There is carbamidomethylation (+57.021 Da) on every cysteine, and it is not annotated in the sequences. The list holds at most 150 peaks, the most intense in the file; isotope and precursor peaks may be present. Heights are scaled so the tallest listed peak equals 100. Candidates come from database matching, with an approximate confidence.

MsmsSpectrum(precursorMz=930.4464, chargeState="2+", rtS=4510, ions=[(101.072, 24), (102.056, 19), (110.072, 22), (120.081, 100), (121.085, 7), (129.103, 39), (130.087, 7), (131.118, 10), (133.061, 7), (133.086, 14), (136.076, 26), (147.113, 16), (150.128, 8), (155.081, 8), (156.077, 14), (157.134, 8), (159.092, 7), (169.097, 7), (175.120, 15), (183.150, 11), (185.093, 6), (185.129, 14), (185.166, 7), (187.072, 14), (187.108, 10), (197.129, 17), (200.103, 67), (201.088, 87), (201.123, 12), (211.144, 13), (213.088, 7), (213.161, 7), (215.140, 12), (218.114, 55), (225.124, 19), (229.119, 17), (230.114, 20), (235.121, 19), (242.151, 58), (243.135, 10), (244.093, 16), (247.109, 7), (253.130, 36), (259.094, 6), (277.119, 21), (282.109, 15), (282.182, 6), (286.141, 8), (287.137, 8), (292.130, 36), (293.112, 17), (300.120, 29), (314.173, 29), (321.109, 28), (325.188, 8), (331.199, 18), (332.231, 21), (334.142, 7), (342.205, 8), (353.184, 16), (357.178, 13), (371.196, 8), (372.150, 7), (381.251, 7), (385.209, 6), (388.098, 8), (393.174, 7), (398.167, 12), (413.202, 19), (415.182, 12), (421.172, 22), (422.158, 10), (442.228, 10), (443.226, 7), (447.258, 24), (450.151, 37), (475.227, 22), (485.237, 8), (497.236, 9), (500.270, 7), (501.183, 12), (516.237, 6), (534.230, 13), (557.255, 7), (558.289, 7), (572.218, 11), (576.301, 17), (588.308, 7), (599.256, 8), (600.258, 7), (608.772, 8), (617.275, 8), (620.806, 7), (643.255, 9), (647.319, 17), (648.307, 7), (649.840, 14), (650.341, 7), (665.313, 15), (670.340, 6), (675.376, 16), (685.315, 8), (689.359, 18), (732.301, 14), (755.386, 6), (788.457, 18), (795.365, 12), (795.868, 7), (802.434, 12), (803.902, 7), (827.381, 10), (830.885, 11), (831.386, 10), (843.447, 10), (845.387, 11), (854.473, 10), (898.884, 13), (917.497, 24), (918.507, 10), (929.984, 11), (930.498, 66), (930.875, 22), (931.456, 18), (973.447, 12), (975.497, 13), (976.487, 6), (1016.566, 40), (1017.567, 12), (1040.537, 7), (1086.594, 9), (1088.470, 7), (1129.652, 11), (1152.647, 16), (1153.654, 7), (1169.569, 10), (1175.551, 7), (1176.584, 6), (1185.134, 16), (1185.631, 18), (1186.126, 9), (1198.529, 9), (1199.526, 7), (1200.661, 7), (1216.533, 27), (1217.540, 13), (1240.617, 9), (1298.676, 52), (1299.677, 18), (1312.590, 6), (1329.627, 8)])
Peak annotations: y2 +QA (218.114); y3 +L (331.199); b2 +LD (229.119); b3 +G (286.141); b4 +E (415.182); b5 +T (516.237); b6 +T (617.275); b7 +D (732.301); b8 +L (845.387); b9 +Q (973.447); b10 +D (1088.470); b11 +Q (1216.533); b12 +I (1329.627); y2-18 (200.103); y2-17 (201.088); y3-17 (314.173); y4-18 (442.228); y7-17 (755.386); b6-18 (599.256); b8-18 (827.381); b11-18 (1198.529); b12-17 (1312.590); a2 (201.123); imm Q (101.072); imm E (102.056); b11-18 M+1 (1199.526); b11 M+1 (1217.540)
Likeliest peptide: LDGETTDLQDQIAELQA
Match probability: 90%
Also possible: nothing close
Mass error: -0.7 ppm | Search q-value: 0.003 | Source protein: Myosin-10 (MYH10, P35580) | Residues: 1060-1076 | Taxon: Homo sapiens | Cleavage: one end was not made by the enzyme | Residues the ladder does not order: L1-D2, A13-E14, Q16-A17

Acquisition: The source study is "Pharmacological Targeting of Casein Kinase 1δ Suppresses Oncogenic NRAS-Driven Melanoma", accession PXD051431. This sample is of Homo sapiens origin. Experimental condition: strain: SK-MEL-103; material: cells; treatment: bait: FLAG-S-NRAS Q61R; extract: tandem affinity purification (anti-FLAG then S-protein). enzyme=trypsin. Run on Q Exactive, fragmented with HCD.